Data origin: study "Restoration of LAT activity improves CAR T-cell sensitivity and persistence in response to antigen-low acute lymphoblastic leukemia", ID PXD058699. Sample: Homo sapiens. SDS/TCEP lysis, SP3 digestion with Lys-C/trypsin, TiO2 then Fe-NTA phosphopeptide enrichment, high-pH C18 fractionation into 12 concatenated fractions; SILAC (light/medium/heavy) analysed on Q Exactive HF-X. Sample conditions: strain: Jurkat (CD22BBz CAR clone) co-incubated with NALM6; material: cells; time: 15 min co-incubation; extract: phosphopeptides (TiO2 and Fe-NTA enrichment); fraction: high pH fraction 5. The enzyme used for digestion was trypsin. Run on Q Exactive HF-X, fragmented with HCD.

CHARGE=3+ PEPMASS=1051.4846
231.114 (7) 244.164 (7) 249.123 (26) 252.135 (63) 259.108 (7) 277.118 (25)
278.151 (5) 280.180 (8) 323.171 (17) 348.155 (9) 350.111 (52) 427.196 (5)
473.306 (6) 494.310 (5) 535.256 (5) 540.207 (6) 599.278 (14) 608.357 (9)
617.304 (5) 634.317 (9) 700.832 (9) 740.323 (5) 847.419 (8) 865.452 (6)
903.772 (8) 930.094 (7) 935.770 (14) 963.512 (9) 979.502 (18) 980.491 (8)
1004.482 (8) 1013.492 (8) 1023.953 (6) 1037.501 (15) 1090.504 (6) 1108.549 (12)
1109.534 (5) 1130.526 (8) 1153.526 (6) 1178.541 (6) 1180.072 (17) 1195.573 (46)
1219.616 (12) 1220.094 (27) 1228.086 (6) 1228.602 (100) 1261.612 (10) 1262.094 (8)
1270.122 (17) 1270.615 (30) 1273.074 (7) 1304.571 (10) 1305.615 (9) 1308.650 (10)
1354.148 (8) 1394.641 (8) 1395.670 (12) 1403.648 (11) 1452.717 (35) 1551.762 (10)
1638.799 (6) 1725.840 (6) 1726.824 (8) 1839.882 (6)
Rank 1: EFAPAT[+79.9663]PPSTPHNSSVGSLSENEQNTIEK[+4.0251], probability 98%
Modified residues: phosphorylation on T6 and a SILAC label on K29; Molecular formula: C130H199[2H]4N36O53P; Calculated mass: 3151.4285 Da; Precursor mass error: +1.1 ppm; Cleavages seen: 19 of 28; Species: Homo sapiens; Order not shown by the fragments: E1-F2, P4-T6, P8-T10, P11-H12, E23-Q24, T26-I27, E28-K29
Fragment annotation:
| m/z | ion |
|---|---|
| 280.180 | y2 |
| 494.310 | y4 |
| 608.357 | y5 |
| 865.452 | y7 |
| 979.502 | y8 |
| 1108.549 | y9 |
| 1195.573 | y10 |
| 1308.650 | y11 |
| 1395.670 | y12 |
| 1452.717 | y13 |
| 1551.762 | y14 |
| 1638.799 | y15 |
| 1725.840 | y16 |
| 1839.882 | y17 |
| 1037.501 | y19^2+ |
| 1180.072 | y22^2+ |
| 1228.602 | y23^2+ |
| 935.770 | y26^3+ |
| 277.118 | b2 |
| 348.155 | b3 |
| 1178.541 | y10-NH3 |
| 1220.094 | y23-NH3^2+ |
| 1270.122 | y24-H3PO4^2+ |
| 1305.615 | y25-H3PO4^2+ |
| 1354.148 | y26-H3PO4^2+ |
| 1394.641 | y26-NH3^2+ |
| 259.108 | b2-H2O |
| 427.196 | b4-H2O |
| 599.278 | b6-H3PO4 |
| 249.123 | a2 |
| 350.111 | PAT[+79.9663] internal |
| 617.304 | PPSTPH internal |
| 1270.615 | y24-H3PO4^2+ 13C |